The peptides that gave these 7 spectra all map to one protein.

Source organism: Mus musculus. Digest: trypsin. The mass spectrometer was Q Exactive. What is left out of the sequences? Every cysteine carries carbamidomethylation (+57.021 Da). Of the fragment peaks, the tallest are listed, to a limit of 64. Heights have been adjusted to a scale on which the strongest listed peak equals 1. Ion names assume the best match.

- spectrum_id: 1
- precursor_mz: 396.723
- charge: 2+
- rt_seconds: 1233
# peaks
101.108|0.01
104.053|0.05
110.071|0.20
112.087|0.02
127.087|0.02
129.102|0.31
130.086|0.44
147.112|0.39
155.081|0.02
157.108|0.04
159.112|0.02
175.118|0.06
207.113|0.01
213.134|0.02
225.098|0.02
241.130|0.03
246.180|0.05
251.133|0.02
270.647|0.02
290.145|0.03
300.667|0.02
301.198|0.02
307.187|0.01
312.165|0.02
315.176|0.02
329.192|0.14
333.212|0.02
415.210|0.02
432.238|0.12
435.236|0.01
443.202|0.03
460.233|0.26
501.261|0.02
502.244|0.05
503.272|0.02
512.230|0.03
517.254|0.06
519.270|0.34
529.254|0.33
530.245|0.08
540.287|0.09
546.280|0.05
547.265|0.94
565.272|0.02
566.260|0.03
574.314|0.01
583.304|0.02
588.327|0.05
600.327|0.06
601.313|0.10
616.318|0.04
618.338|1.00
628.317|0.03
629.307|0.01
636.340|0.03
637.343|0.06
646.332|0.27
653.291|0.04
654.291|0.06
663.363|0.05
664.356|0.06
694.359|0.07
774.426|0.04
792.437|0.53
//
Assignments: 101.108 imm K, 104.053 imm M, 112.087 imm R-NH3, 129.102 y1-H2O+, 130.086 y1-NH3+, 147.112 y1+, 241.130 b2-NH3+, 246.180 y2+, 301.198 a3+, 312.165 b3-NH3+, 329.192 b3+, 333.212 y3+, 432.238 a4+, 443.202 b4-NH3+, 460.233 b4+, 519.270 a5+, 529.254 b5-H2O+, 547.265 b5+, 618.338 a6+, 628.317 b6-H2O+, 629.307 b6-NH3+, 636.340 y6+, 646.332 b6+, 792.437 parent+
Candidate peptides: {"RTAMSVK": 0.99}

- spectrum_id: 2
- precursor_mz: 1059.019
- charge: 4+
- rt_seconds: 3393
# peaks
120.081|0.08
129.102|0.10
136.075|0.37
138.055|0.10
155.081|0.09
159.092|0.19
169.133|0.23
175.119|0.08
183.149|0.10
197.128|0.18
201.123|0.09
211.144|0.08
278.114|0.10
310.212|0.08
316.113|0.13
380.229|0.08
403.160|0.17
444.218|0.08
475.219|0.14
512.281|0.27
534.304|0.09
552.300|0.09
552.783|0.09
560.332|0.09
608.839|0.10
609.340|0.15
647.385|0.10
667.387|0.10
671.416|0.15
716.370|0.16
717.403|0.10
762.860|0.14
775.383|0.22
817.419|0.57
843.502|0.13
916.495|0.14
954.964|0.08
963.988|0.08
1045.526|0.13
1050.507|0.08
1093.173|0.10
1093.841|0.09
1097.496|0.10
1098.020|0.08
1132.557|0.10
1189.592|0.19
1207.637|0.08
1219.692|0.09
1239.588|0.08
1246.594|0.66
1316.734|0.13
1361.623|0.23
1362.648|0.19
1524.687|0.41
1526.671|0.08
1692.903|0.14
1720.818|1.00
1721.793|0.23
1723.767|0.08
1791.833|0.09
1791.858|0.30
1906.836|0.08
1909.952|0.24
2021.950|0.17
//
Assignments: 120.081 imm F, 129.102 y1-H2O+, 136.075 imm Y, 155.081 int(PG), 159.092 imm W, 169.133 int(PV-CO), 183.149 a2+, 197.128 int(PV), 201.123 int(VT), 211.144 b2+, 278.114 int(YN), 310.212 int(PVI), 380.229 int(PPGK), 403.160 int(TWD), 475.219 int(PVYD), 512.281 y4+, 534.304 int(PGPPGK), 560.332 b11++, 608.839 b12-NH3++, 647.385 b7+, 716.370 y6+, 717.403 b14++, 762.860 y14++, 817.419 y7+, 843.502 b9+, 916.495 y8+, 954.964 b19-H2O++, 963.988 b19++, 1045.526 y9+, 1093.173 y30+++, 1097.496 y20++, 1132.557 y10+, 1189.592 y11+, 1246.594 y12+, 1361.623 y13+, 1524.687 y14+, 1692.903 b17+, 1720.818 y16+, 1791.858 y17+, 1909.952 b19-NH3+
Candidate peptides: {"IPGPPGKPVIYNVTSDGM[+15.9949]SLTWDAPVYDGGSEVTGFHVEK": 0.98}

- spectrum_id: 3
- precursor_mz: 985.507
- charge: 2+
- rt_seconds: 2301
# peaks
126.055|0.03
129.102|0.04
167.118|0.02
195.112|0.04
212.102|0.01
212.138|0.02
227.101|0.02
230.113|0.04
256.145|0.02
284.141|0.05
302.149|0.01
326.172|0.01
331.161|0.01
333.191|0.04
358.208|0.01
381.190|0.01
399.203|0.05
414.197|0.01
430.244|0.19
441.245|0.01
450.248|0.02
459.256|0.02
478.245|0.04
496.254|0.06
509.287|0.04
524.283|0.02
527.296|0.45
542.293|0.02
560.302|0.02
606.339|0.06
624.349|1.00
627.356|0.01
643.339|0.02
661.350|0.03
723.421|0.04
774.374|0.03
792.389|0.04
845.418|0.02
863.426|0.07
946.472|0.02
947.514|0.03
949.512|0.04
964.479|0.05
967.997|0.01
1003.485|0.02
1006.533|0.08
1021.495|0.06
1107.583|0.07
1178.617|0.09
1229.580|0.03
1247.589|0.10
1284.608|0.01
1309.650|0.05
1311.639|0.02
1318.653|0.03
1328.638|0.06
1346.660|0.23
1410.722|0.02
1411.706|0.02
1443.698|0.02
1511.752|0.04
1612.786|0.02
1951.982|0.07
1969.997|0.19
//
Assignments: 129.102 y1-H2O+, 167.118 int(PP-CO), 195.112 int(PP), 212.102 int(TQ-H2O), 212.138 b2-H2O+, 227.101 int(PE), 230.113 int(TQ), 256.145 int(PW-CO), 284.141 int(PW), 326.172 int(PEV), 331.161 int(TQT), 333.191 y2+, 358.208 b3+, 381.190 int(PPW), 430.244 y3+, 441.245 b4-H2O+, 459.256 b4+, 478.245 int(PPPW), 509.287 y4-H2O+, 527.296 y4+, 542.293 b5-H2O+, 560.302 b5+, 624.349 y5+, 643.339 b6-H2O+, 661.350 b6+, 723.421 y6+, 774.374 b7-H2O+, 792.389 b7+, 845.418 b8-H2O+, 863.426 b8+, 946.472 b9-H2O+, 949.512 y8+, 964.479 b9+, 1003.485 b10-H2O+, 1006.533 y9+, 1021.495 b10+, 1107.583 y10+, 1178.617 y11+, 1229.580 b12-H2O+, 1247.589 b12+, 1309.650 y12+, 1328.638 b13-H2O+, 1346.660 b13+, 1511.752 y14+, 1612.786 y15+, 1969.997 parent+
Candidate peptides: {"KTQTTTMATGPEVPPPWK": 0.99}

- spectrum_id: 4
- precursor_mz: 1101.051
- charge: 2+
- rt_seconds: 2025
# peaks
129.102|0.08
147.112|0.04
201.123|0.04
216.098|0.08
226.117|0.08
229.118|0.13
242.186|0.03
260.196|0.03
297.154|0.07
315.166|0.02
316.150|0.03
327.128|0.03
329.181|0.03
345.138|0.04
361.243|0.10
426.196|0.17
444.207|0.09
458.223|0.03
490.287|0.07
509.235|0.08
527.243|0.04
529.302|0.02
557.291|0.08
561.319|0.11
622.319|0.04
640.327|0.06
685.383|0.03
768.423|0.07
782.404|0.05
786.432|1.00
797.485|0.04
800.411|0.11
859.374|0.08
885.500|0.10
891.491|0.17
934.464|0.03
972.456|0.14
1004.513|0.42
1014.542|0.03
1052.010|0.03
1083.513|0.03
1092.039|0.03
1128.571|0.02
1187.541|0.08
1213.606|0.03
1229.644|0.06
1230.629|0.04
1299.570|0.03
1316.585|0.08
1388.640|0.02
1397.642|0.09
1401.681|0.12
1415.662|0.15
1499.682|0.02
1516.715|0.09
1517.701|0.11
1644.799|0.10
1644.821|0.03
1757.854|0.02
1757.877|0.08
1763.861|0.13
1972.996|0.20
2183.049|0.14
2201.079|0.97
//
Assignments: 129.102 y1-H2O+, 147.112 y1+, 201.123 a2+, 216.098 int(SQ), 226.117 int(PQ), 229.118 b2+, 242.186 y2-H2O+, 260.196 y2+, 297.154 int(PQA), 316.150 b3+, 327.128 int(ESQ-H2O), 329.181 int(SQL), 345.138 int(ESQ), 361.243 y3+, 426.196 b4-H2O+, 444.207 b4+, 458.223 int(ESQL), 490.287 y4+, 527.243 int(PQAET), 557.291 b5+, 561.319 y5+, 640.327 int(PQAETL), 685.383 b6+, 768.423 y7-H2O+, 782.404 b7-H2O+, 786.432 y7+, 800.411 b7+, 885.500 y8+, 934.464 y17-H2O++, 972.456 b9+, 1014.542 y9+, 1092.039 parent-H2O++, 1128.571 y10+, 1187.541 b11+, 1229.644 y11+, 1299.570 b12-NH3+, 1316.585 b12+, 1397.642 b13-H2O+, 1401.681 y13+, 1415.662 b13+, 1499.682 y14-NH3+, 1516.715 y14+, 1644.799 y15+, 1757.877 y16+, 1972.996 y18+, 2201.079 parent+
Candidate peptides: {"VESQLKDGDTNEVPQAETLK": 0.99}

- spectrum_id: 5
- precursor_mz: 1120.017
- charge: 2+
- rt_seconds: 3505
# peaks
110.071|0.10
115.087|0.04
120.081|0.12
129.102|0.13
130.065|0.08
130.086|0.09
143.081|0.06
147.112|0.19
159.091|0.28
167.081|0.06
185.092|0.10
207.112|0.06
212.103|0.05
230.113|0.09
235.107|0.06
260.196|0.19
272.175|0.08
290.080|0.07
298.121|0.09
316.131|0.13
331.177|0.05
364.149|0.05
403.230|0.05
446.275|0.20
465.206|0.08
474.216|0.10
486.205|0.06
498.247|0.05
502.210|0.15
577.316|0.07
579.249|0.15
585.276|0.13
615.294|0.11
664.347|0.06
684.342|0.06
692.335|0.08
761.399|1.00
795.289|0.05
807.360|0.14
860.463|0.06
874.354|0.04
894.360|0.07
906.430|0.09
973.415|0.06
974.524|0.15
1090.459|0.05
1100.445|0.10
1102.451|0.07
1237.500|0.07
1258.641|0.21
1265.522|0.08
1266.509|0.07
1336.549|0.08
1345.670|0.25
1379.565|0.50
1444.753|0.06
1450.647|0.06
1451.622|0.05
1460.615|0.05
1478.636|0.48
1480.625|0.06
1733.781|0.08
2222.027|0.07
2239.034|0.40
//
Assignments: 110.071 imm H, 115.087 a2+, 120.081 imm F, 129.102 y1-H2O+, 130.086 y1-NH3+, 143.081 b2+, 147.112 y1+, 159.091 imm W, 167.081 int(PS-H2O), 185.092 int(PS), 207.112 int(SF-CO), 212.103 b3-H2O+, 230.113 b3+, 235.107 int(SF), 260.196 y2+, 290.080 int(EC), 298.121 int(PSM-H2O), 316.131 int(PSM), 364.149 int(SFE), 446.275 y3+, 486.205 int(SHFN), 498.247 int(HFNV), 502.210 int(PSMW), 577.316 y4+, 615.294 int(PSMWL), 664.347 y5+, 761.399 y6+, 795.289 b7+, 860.463 y7+, 894.360 b8+, 1100.445 b10-H2O+, 1258.641 y10+, 1265.522 b11+, 1345.670 y11+, 1379.565 b12+, 1450.647 a13+, 1460.615 b13-H2O+, 1478.636 b13+, 2239.034 parent+
Candidate peptides: {"AASFECEVSHFNVPSMWLK": 0.99}

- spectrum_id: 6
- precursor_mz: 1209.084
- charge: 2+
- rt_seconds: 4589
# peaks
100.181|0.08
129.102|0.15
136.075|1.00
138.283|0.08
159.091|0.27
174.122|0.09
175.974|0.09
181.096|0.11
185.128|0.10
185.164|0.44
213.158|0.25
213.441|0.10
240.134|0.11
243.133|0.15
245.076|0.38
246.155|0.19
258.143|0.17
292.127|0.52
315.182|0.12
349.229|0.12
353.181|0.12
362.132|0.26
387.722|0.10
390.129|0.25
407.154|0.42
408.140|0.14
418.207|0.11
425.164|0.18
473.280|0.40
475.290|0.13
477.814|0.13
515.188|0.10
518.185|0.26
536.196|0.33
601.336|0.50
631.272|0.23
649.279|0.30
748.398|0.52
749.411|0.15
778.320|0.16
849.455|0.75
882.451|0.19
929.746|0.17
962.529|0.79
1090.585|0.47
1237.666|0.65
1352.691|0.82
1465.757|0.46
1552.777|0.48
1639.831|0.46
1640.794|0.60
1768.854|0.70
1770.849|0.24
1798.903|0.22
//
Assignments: 136.075 imm Y, 185.128 int(IA), 243.133 int(IE), 245.076 b2+, 246.155 y2+, 292.127 int(YQ), 390.129 b3-H2O+, 407.154 int(DYQ), 408.140 b3+, 473.280 y5+, 518.185 b4-H2O+, 536.196 b4+, 601.336 y6+, 631.272 b5-H2O+, 649.279 b5+, 748.398 y7+, 778.320 b6+, 849.455 y8+, 962.529 y9+, 1090.585 y10+, 1237.666 y11+, 1352.691 y12+, 1465.757 y13+, 1552.777 y14+, 1639.831 y15+, 1768.854 y16+
Candidate peptides: {"EDYQIESSIDFQITFQGGIAR": 0.99}

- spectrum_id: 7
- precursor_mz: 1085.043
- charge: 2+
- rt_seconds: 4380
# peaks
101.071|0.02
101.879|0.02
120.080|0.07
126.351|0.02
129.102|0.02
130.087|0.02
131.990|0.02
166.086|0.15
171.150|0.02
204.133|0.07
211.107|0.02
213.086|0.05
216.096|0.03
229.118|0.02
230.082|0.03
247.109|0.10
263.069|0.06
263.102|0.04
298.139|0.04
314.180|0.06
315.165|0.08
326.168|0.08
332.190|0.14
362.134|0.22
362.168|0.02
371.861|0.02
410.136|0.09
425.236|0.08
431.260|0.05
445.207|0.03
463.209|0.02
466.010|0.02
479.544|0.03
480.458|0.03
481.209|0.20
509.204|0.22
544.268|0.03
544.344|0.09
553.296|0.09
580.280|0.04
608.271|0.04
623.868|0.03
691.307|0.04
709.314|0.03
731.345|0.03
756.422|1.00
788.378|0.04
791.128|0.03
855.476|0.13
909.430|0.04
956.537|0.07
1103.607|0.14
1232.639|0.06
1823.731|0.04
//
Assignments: 101.071 imm Q, 120.080 imm F, 129.102 y1-H2O+, 130.087 y1-NH3+, 204.133 y2+, 213.086 int(PD), 229.118 int(DL), 247.109 b2+, 263.069 int(M[+15.9949]D), 263.102 int(DF), 298.139 b3-CH4SO+, 314.180 y3-H2O+, 315.165 y3-NH3+, 326.168 int(PDL), 332.190 y3+, 362.134 b3+, 362.168 int(DFV), 410.136 int(M[+15.9949]DF), 425.236 int(VPDL), 431.260 y4+, 445.207 b4-CH4SO+, 481.209 a4+, 509.204 b4+, 544.344 y5+, 553.296 int(PDLVQ), 580.280 a5+, 608.271 b5+, 691.307 b6-H2O+, 709.314 b6+, 756.422 y7+, 956.537 y9+, 1103.607 y10+, 1232.639 y11+
Candidate peptides: {"VM[+15.9949]DFVTDLEFTVPDLVQGK": 0.99}

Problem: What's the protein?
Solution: Titin (Ttn, A2ASS6).